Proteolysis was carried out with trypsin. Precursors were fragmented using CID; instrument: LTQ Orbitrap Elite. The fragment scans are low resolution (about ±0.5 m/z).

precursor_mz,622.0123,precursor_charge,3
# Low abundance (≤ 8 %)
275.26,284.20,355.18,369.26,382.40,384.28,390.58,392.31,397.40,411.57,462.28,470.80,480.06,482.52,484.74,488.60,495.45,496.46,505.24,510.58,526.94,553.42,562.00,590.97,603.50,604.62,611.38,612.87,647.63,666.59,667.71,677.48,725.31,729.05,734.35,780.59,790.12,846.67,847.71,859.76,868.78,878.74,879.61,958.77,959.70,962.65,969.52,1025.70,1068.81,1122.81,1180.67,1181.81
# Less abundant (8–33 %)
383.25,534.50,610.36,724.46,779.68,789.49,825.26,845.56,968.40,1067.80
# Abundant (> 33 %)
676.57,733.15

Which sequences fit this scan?
1. QSALLDNPFVLLYDKK: near certain, 99%

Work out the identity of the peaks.
275.26 y2 | 411.57 b8-H2O++ | 495.45 b5-H2O | 496.46 b5-NH3 | 534.50 b10-H2O++ | 553.42 y4 | 562.00 y9++ | 590.97 b11-H2O++ | 647.63 b12-H2O++ | 666.59 y5 | 667.71 y5 13C | 676.57 y11++ | 733.15 y12++ | 779.68 y6 | 789.49 y13++ | 825.26 y14++ | 868.78 y15++ | 878.74 y7 | 879.61 y7 13C | 1067.80 b10-H2O | 1068.81 b10-H2O 13C | 1122.81 y9

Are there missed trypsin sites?
1 missed, following K15.

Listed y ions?
y2, y4, y5, y6, y7, y9, y11, y12, y13, y14 and y15.

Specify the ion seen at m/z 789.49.
m/z 789.49 represents y13++, namely the last 13 residues (LLDNPFVLLYDKK), charge 2+.